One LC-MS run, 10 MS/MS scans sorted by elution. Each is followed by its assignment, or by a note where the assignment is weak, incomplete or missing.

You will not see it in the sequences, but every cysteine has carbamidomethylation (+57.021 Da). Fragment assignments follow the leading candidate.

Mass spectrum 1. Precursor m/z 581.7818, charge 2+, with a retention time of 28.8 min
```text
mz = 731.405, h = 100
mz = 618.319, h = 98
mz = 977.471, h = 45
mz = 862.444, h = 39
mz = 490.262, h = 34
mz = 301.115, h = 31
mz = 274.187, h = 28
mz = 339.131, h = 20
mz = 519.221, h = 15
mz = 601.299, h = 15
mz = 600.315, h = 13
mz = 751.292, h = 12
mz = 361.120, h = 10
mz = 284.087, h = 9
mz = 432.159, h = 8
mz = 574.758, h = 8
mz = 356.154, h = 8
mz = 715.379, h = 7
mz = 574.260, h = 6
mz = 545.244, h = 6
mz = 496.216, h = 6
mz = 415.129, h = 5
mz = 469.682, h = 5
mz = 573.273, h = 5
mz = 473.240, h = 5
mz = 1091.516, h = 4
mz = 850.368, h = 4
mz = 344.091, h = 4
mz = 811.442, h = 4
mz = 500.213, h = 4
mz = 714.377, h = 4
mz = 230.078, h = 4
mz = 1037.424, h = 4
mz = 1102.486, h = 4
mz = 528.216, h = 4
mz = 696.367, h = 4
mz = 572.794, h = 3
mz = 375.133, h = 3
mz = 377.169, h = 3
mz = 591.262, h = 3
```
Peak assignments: {"230.078": "int(ND)", "274.187": "y2", "284.087": "b3-NH3", "301.115": "b3", "361.120": "int(NDM)", "415.129": "b4-NH3", "432.159": "b4", "473.240": "y4-NH3", "490.262": "y4", "528.216": "b5-NH3", "545.244": "b5", "600.315": "y5-H2O", "601.299": "y5-NH3", "618.319": "y5", "714.377": "y6-NH3", "731.405": "y6", "862.444": "y7", "977.471": "y8", "1091.516": "y9"}
Rank 1: ANDMLQTDVR
Estimated confidence: 99%
Other possibilities: none close
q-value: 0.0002; Residues whose order the peaks leave open: T7-D8, V9-R10

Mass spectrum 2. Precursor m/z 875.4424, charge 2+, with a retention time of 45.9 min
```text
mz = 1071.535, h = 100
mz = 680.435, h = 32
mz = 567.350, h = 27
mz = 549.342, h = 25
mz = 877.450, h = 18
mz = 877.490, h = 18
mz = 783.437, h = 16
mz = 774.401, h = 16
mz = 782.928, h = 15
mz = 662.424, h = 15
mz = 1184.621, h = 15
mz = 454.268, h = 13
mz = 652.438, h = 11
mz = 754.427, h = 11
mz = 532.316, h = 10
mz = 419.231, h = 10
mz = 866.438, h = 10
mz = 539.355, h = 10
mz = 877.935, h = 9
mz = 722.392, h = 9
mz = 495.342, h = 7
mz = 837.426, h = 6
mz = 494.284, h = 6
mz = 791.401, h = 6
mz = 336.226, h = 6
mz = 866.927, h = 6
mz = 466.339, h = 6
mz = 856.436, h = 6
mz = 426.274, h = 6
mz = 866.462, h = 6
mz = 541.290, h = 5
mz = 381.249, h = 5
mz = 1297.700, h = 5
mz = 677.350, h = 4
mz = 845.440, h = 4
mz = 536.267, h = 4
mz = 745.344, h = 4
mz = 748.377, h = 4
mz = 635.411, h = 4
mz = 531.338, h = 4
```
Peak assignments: {"494.284": "y3", "722.392": "y5", "791.401": "y13(2+)", "837.426": "y6", "866.438": "precursor-H2O(2+)", "866.927": "precursor-NH3(2+)"}
Rank 1: APSILSTQDDIDRYR
Estimated confidence: 90%
Other possibilities: none close
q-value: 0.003; Residues whose order the peaks leave open: A1-P2, S3-D9, I11-D12, R13-R15

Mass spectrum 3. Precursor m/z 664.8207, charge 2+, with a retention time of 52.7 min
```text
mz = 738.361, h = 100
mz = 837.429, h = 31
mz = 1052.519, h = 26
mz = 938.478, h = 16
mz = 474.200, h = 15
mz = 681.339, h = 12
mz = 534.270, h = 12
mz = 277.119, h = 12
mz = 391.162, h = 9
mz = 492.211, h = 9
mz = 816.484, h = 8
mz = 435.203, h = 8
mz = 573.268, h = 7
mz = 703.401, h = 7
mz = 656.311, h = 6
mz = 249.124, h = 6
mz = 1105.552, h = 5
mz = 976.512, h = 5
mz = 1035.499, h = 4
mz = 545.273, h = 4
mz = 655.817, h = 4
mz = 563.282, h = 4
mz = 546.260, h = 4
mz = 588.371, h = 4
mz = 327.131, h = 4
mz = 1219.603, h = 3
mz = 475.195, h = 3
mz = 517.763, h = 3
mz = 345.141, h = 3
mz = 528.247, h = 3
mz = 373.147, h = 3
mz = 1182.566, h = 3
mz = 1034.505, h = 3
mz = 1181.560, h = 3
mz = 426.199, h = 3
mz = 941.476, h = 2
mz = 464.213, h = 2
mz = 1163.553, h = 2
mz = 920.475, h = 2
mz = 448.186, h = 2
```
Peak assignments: {"249.124": "a2", "277.119": "b2", "327.131": "int(ENT-H2O)", "345.141": "int(ENT)", "373.147": "b3-H2O", "391.162": "b3", "435.203": "y3", "464.213": "a4", "474.200": "b4-H2O", "492.211": "b4", "517.763": "y9-H2O(2+)", "534.270": "y4", "573.268": "b5-H2O", "655.817": "precursor-H2O(2+)", "656.311": "precursor-NH3(2+)", "681.339": "y5", "738.361": "y6", "837.429": "y7", "920.475": "y8-H2O", "938.478": "y8", "1034.505": "y9-H2O", "1035.499": "y9-NH3", "1052.519": "y9", "1163.553": "y10-H2O", "1181.560": "y10", "1182.566": "y10 isotope"}
Rank 1: FENTVGFVMER
Estimated confidence: 99%
Other possibilities: none close
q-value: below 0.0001; Residues whose order the peaks leave open: M9-R11

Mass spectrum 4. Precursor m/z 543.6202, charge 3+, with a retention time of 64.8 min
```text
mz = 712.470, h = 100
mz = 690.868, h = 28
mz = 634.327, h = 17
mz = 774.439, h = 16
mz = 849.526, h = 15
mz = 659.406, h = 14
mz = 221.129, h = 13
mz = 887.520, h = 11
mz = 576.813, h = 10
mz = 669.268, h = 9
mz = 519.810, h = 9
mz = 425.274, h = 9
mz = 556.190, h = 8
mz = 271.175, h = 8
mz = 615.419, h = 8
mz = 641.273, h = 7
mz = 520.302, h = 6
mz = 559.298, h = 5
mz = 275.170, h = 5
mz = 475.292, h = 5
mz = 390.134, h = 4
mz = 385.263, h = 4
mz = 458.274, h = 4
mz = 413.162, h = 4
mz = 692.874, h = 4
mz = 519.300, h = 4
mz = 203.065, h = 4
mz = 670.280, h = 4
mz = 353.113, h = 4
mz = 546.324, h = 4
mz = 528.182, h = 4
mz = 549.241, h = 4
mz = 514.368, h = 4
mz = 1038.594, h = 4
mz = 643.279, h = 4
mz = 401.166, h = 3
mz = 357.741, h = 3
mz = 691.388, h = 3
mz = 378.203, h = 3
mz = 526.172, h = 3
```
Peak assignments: {"221.129": "a2", "271.175": "y2-NH3", "401.166": "int(VEDG)", "425.274": "int(PTII)", "514.368": "y4", "519.300": "y9(2+)", "549.241": "b10-H2O(2+)", "576.813": "y10(2+)", "615.419": "y5", "690.868": "y12(2+)", "712.470": "y6", "849.526": "y7"}
Rank 1: TFVEDGMHPTIIIR
Estimated confidence: 95%
Other possibilities: none close
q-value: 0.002; Residues whose order the peaks leave open: T1-F2, V3-E4, G6-M7, I11-R14

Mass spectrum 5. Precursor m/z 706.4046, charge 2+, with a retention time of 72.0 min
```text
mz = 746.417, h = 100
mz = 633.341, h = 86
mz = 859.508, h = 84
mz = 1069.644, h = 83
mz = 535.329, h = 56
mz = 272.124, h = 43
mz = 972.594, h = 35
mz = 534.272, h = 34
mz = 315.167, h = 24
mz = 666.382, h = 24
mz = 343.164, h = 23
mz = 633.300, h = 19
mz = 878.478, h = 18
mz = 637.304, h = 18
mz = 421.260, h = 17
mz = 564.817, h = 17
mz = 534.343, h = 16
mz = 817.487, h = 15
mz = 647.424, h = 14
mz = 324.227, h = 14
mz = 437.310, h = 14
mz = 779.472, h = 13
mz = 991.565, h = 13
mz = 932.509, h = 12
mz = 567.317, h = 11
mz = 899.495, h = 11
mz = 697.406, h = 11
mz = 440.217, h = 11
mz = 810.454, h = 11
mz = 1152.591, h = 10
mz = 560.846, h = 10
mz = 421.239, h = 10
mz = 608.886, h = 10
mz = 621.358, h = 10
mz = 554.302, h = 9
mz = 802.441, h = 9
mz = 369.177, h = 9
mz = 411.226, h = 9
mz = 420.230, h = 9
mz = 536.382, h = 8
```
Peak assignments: {"272.124": "b3", "315.167": "a4", "324.227": "int(PLL)", "343.164": "b4", "420.230": "y3", "440.217": "b5", "534.272": "y4", "535.329": "y9(2+)", "536.382": "int(PLLIV)", "633.341": "y5", "666.382": "b7", "697.406": "precursor-H2O(2+)", "746.417": "y6", "779.472": "b8", "859.508": "y7", "972.594": "y8", "1069.644": "y9", "1152.591": "b11"}
Rank 1: VGDAPLLIVNCLK
Estimated confidence: 99%
Other possibilities: none close
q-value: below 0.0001; Residues whose order the peaks leave open: V1-D3, L12-K13

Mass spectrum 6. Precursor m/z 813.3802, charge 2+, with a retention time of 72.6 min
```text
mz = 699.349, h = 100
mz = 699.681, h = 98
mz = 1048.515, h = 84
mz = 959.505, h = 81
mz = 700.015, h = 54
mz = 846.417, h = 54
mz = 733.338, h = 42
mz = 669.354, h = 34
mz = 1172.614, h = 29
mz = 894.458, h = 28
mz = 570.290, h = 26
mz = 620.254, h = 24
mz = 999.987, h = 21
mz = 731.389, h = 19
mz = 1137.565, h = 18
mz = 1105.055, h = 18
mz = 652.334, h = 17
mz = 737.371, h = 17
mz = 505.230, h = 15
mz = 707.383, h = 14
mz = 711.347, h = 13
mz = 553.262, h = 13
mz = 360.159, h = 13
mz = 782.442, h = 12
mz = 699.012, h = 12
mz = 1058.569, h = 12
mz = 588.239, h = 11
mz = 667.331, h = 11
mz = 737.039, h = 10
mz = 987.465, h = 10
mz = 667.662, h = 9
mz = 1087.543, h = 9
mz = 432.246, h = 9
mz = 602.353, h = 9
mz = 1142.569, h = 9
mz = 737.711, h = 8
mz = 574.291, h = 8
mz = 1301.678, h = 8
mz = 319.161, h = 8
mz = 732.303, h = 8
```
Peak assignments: {"319.161": "y3", "360.159": "b3", "432.246": "y4", "602.353": "y6", "731.389": "y7", "732.303": "b6", "894.458": "y8", "1137.565": "y10"}
Rank 1: MVEEGWYEGILDGK
Estimated confidence: 90%
Other possibilities: none close
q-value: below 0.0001; Residues whose order the peaks leave open: M1-E3, G5-W6, G9-I10, D12-K14

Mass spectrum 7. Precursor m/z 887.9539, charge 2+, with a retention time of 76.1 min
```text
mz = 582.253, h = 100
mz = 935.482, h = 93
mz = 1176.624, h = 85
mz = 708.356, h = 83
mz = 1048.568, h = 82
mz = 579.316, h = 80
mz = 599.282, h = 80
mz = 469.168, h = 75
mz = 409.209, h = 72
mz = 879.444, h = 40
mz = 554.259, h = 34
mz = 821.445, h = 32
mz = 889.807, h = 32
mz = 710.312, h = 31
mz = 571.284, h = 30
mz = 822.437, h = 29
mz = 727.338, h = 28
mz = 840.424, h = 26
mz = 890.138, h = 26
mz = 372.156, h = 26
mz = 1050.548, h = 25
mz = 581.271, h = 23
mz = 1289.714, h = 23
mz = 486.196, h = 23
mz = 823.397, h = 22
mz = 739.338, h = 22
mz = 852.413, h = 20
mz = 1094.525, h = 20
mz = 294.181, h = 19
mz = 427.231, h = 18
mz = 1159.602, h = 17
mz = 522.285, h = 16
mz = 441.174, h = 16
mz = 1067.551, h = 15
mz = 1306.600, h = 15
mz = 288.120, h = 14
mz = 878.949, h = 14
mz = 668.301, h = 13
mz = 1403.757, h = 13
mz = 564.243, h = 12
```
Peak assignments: {"294.181": "y2", "372.156": "b5", "409.209": "y3", "427.231": "int(ANIQ)", "469.168": "b6-NH3", "486.196": "b6", "571.284": "a7", "579.316": "y5", "581.271": "b7-H2O", "582.253": "b7-NH3", "599.282": "b7", "708.356": "y6", "710.312": "b8-NH3", "727.338": "b8", "821.445": "y7", "823.397": "b9-NH3", "840.424": "b9", "878.949": "precursor-H2O(2+)", "879.444": "precursor-NH3(2+)", "935.482": "y8", "1048.568": "y9", "1067.551": "b11", "1159.602": "y10-NH3", "1176.624": "y10", "1289.714": "y11", "1403.757": "y12"}
Rank 1: GDGAANIQLNIEGIDFK
Estimated confidence: 99%
Other possibilities: none close
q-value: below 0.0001; Residues whose order the peaks leave open: G1-A5, G13-I14, F16-K17

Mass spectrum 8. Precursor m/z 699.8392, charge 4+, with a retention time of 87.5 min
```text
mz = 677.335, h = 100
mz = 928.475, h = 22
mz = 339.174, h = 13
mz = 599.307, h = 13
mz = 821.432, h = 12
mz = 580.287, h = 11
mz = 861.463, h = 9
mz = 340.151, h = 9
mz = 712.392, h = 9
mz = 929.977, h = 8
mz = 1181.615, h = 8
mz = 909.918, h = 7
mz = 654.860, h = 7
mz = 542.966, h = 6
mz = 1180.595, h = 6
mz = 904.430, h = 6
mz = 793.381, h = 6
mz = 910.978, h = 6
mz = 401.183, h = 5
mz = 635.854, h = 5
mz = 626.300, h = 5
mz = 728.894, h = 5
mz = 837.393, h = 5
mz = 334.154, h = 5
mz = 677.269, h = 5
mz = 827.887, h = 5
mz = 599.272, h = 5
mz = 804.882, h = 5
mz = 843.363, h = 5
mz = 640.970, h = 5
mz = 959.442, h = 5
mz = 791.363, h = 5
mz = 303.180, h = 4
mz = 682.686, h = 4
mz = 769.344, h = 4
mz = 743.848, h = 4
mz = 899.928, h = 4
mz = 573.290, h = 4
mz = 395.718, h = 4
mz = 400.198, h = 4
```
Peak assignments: {"303.180": "y2", "339.174": "y5(2+)", "395.718": "y6(2+)", "400.198": "y3-NH3", "580.287": "y4", "677.335": "y5", "827.887": "b16-NH3(2+)", "861.463": "y7", "959.442": "b18-H2O(2+)"}
Rank 1: VAANSGFDVLCHAIESYTAIPYNQR
Estimated confidence: 60%
Other possibilities: other 40%

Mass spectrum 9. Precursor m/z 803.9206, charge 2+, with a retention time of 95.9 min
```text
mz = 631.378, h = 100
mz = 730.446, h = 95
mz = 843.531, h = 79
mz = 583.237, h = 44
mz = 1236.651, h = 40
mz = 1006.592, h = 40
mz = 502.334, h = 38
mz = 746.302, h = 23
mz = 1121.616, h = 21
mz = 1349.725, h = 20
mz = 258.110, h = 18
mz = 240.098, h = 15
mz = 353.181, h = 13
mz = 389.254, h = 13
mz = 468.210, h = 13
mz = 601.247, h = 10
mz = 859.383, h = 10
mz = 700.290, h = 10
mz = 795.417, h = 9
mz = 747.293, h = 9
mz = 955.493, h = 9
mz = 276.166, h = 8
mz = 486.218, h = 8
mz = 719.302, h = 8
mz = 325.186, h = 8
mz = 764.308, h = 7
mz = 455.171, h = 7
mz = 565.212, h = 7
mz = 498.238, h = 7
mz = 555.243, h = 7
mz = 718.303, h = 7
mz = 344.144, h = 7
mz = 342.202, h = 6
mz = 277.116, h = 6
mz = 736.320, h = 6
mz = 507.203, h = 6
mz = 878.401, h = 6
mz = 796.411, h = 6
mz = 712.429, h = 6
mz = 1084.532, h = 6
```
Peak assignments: {"240.098": "b2-H2O", "258.110": "b2", "276.166": "y2", "342.202": "int(LVE)", "344.144": "int(LDD)", "353.181": "b3-H2O", "389.254": "y3", "468.210": "b4-H2O", "486.218": "b4", "502.334": "y4", "583.237": "b5-H2O", "601.247": "b5", "631.378": "y5", "712.429": "y6-H2O", "730.446": "y6", "746.302": "b6-H2O", "747.293": "b6-NH3", "764.308": "b6", "795.417": "precursor-NH3(2+)", "843.531": "y7", "859.383": "b7-H2O", "1006.592": "y8", "1121.616": "y9", "1236.651": "y10", "1349.725": "y11"}
Rank 1: EQLDDYLVELLTR
Estimated confidence: 99%
Other possibilities: none close
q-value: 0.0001; Residues whose order the peaks leave open: E1-Q2, T12-R13

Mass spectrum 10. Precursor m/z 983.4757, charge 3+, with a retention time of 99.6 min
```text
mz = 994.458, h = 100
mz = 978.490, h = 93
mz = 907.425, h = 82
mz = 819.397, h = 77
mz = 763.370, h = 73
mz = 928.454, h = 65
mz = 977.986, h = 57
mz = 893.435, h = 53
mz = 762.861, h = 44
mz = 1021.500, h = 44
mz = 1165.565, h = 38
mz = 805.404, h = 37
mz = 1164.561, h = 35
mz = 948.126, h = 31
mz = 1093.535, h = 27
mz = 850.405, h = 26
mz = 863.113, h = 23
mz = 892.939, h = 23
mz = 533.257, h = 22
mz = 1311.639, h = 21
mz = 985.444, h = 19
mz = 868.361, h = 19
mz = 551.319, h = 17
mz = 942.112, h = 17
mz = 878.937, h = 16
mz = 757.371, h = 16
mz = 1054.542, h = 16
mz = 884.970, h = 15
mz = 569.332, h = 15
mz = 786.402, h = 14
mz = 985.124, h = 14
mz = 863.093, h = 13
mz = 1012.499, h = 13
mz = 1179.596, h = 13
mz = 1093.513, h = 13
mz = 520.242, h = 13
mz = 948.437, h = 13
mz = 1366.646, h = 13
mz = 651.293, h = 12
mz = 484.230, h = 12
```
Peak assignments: {"533.257": "b10(2+)", "762.861": "b15(2+)", "763.370": "y6", "819.397": "b16(2+)", "850.405": "y7", "892.939": "b17(2+)", "907.425": "y8", "928.454": "b18(2+)", "948.437": "b9-H2O", "977.986": "b19(2+)", "978.490": "b19(2+) isotope", "994.458": "y9", "1012.499": "b20-H2O(2+)", "1021.500": "b20(2+)", "1093.535": "y10", "1164.561": "y11", "1165.565": "y11 isotope", "1311.639": "y12"}
Rank 1: GHSHFVSDVVISSDGLFAVSGSWDSSLR
Estimated confidence: 90%
Other possibilities: none close
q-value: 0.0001; Residues whose order the peaks leave open: G1-V10, I11-G15, W23-R28

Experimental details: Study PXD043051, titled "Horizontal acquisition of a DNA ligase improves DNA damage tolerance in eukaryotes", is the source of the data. Material from Adineta vaga was analysed. Bdelloid rotifer Adineta vaga was exposed to X-ray radiation and its soluble proteome was compared with non-irradiated animals at several times after irradiation. The aim was to find proteins induced by ionizing radiation, such as a horizontally acquired DNA ligase. Recorded for this sample: material: whole animal soluble protein extract. Peptides were produced with trypsin as the protease. Spectrometer: timsTOF Pro.